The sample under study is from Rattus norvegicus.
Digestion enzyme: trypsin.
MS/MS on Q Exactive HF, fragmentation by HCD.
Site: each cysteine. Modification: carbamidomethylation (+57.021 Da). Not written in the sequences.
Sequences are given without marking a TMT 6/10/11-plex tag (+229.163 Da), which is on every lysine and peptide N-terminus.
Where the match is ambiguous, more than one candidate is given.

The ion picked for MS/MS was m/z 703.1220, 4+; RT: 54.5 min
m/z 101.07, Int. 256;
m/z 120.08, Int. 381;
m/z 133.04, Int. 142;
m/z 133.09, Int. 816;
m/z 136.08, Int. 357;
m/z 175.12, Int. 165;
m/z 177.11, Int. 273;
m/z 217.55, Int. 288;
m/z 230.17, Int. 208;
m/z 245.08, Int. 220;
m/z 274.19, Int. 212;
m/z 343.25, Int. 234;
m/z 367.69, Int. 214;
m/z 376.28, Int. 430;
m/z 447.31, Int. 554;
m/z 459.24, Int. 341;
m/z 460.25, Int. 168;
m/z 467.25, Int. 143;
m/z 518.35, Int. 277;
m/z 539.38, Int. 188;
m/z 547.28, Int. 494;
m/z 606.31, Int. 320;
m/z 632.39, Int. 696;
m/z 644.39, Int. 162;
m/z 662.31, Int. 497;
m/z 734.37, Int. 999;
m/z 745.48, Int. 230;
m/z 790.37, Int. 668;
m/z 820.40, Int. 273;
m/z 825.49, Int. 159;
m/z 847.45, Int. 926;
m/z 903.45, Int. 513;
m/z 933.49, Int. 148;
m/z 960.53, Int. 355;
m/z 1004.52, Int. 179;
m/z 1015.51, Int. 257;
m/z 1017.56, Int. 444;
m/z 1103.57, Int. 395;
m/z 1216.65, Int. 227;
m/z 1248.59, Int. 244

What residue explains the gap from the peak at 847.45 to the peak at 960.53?
That is a gap of 113.08, so it matches leucine or isoleucine (L/I) (residue mass 113.08).

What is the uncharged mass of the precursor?
By the relation M = (m/z − 1.00728) × 4, M is 2808.459 Da.

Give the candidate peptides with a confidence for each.
NDFQLIGIQDGYLSLLQDSGEVR
ID confidence: confident

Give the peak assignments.
101.07: Q immonium | 120.08: F immonium | 136.08: Y immonium | 175.12: y1 | 230.17: cleaved tag | 274.19: y2 | 459.24: b2 | 460.25: y4 | 547.28: y5 | 606.31: b3 | 662.31: y6 | 734.37: b4 | 790.37: y7 | 847.45: b5 | 903.45: y8 | 960.53: b6 | 1017.56: b7 | 1103.57: y10 | 1216.65: y11